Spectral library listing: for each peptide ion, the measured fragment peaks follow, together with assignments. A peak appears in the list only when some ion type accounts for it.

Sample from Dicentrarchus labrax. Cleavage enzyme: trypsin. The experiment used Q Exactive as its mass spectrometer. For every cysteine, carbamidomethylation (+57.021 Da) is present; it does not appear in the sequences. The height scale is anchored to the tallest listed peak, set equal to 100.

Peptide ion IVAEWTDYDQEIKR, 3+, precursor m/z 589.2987
185.165 ... 100 [a2+]
136.076 ... 98 [imm. Y]
159.092 ... 88 [imm. W]
213.160 ... 44 [b2+]
1167.564 ... 44 [y9+]
1066.516 ... 39 [y8+]
175.119 ... 37 [y1+]
951.487 ... 32 [y7+]
673.399 ... 29 [y5+]
788.425 ... 19 [y6+]
201.087 ... 19 [int AE]
173.092 ... 15 [int AE-CO]
288.134 ... 12 [int WT]
171.113 ... 11 [int VA]
260.140 ... 9 [int WT-CO]
303.214 ... 9 [y2+]
416.297 ... 9 [y3+]
Assignment confidence: almost certain

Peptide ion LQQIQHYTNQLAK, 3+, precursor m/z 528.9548
242.150 ... 100 [b2+]
129.102 ... 90 [y1-H2O+]
110.072 ... 70 [imm. H]
837.447 ... 68 [y7+]
147.113 ... 63 [y1+]
218.150 ... 62 [y2+]
225.123 ... 55 [b2-NH3+]
130.086 ... 54 [y1-NH3+]
674.383 ... 52 [y6+]
974.506 ... 50 [y8+]
201.123 ... 47 [y2-NH3+]
728.375 ... 43 [y12-NH3++ isotope]
663.845 ... 40 [y11-NH3++]
136.076 ... 39 [imm. Y]
214.155 ... 38 [a2+]
727.875 ... 37 [y12-NH3++]
663.350 ... 30 [y11-H2O++]
Assignment confidence: almost certain

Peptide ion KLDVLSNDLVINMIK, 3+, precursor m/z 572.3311
885.466 ... 100 [b8+]
618.364 ... 98 [y5+]
717.432 ... 74 [y6+]
359.174 ... 45 [int INM]
228.134 ... 37 [int IN]
505.280 ... 37 [y4+]
327.202 ... 35 [int VIN]
569.365 ... 34 [b5+]
456.281 ... 24 [b4+]
129.102 ... 23 [y1-H2O+]
260.197 ... 22 [y2+]
998.550 ... 22 [b9+]
147.113 ... 22 [y1+]
230.077 ... 19 [int ND]
185.165 ... 17 [int VL-CO]
458.243 ... 17 [int VINM]
391.237 ... 17 [y3+]
317.109 ... 17 [int SND]
541.370 ... 14 [a5+]
868.441 ... 13 [b8-NH3+]
130.086 ... 13 [y1-NH3+]
246.090 ... 13 [int NM]
357.213 ... 13 [b3+]
213.160 ... 12 [int VL]
202.082 ... 12 [int SN]
328.186 ... 12 [int LDV]
430.193 ... 11 [int LSND]
830.515 ... 10 [y7+]
656.397 ... 10 [b6+]
Assignment confidence: almost certain

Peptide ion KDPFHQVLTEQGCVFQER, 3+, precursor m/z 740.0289
185.165 ... 100 [int VL-CO]
895.408 ... 87 [y7+]
579.287 ... 61 [y4+]
1023.473 ... 44 [y8+]
838.389 ... 38 [y6+]
678.355 ... 35 [y5+]
175.119 ... 29 [y1+]
1152.509 ... 28 [y9+]
1253.555 ... 27 [y10+]
226.118 ... 26 [b2-H2O+]
213.160 ... 24 [int VL]
852.439 ... 22 [b7+]
1006.439 ... 22 [y8-NH3+]
244.129 ... 19 [b2+]
304.160 ... 18 [y2+]
377.187 ... 17 [b6++]
1366.645 ... 16 [y11+]
609.309 ... 14 [int PFHQV]
432.221 ... 13 [y3+]
Assignment confidence: almost certain